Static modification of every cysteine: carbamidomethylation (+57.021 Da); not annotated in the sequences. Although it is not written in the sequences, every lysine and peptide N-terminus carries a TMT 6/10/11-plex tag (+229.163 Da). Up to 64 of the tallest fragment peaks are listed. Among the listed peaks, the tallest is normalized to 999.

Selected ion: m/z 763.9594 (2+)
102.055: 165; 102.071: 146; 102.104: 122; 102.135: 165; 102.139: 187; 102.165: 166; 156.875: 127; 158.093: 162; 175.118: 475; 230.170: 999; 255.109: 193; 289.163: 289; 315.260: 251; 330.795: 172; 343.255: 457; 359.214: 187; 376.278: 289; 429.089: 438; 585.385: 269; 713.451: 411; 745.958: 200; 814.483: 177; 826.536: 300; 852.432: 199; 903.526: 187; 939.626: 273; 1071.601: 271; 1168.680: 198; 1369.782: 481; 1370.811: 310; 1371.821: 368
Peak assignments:
y1: 175.118
y2: 289.163
y7: 814.483
y9: 1071.601
b1: 343.255
b3: 585.385
b4: 713.451
b5: 826.536
b6: 939.626
y1-NH3: 158.093
a1: 315.260
imm(E): 102.055
cleaved tag: 230.170
Putative peptide: LLEQILVAENR 0.99
Formula: C65[13C]4H120N17[15N]O20
Precursor mass error: +0.8 ppm
Matched intensity: 52%
Backbone bonds with an ion: 8 of 10
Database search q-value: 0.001
Source protein: NAD(+) hydrolase SARM1 (Sarm1, D3ZUM2)
Protein positions: 147-157
Measured neutral mass: 1525.904 Da
Order taken from the database: V7-E9

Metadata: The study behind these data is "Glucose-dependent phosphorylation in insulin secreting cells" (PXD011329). Organism: Rattus norvegicus. Recorded for this sample: strain: INS-1E; material: cell lysate; medium: Krebs-Ringer bicarbonate HEPES buffer; multiplexed conditions: high glucose 16.7 mM and low glucose 2.5 mM at 5, 30 and 60 min. Enzyme: trypsin. Instrument = LTQ Orbitrap Elite.